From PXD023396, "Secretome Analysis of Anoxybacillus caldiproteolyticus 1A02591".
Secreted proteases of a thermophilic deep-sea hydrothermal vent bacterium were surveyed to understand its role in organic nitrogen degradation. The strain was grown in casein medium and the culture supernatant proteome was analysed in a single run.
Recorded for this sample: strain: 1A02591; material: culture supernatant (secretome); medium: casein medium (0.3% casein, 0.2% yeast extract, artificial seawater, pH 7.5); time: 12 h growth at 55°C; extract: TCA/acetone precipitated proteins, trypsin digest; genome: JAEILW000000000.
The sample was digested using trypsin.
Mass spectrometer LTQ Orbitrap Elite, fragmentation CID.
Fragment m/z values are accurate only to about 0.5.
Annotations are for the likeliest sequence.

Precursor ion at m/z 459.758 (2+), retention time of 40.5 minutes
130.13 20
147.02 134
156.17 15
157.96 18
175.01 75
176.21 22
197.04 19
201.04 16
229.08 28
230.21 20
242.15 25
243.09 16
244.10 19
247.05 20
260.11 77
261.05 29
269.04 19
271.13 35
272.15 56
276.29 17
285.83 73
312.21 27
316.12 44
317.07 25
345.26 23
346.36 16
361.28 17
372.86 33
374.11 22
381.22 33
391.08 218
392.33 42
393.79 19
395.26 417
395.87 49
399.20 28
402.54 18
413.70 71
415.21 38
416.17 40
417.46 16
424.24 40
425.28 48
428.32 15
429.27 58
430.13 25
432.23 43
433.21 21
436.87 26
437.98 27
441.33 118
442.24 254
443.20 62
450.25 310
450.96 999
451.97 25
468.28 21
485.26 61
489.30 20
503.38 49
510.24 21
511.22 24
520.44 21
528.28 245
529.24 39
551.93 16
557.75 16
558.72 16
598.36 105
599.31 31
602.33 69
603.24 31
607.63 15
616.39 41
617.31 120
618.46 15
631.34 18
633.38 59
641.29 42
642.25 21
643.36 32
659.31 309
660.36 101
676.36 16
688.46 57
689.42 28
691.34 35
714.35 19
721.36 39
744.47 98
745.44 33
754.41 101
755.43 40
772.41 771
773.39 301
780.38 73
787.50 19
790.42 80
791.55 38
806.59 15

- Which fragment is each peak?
  147.02 = y1, 260.11 = y2, 391.08 = y3, 633.38 = y5, 395.26 = y6++, 399.20 = b3, 528.28 = b4, 659.31 = b5, 772.41 = b6, 242.15 = y2-H2O, 381.22 = b3-H2O, 510.24 = b4-H2O, 511.22 = b4-NH3, 641.29 = b5-H2O, 754.41 = b6-H2O, 450.96 = parent-H2O++, 529.24 = b4 13C, 660.36 = b5 13C, 773.39 = b6 13C

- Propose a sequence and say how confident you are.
  ERLEMLK (confident)

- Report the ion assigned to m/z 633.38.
  Peak at m/z 633.38, assigned y5: the last 5 residues (LEMLK), charge 1+.

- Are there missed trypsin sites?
  1, namely after R2.

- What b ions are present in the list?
  b3, b4, b5 and b6.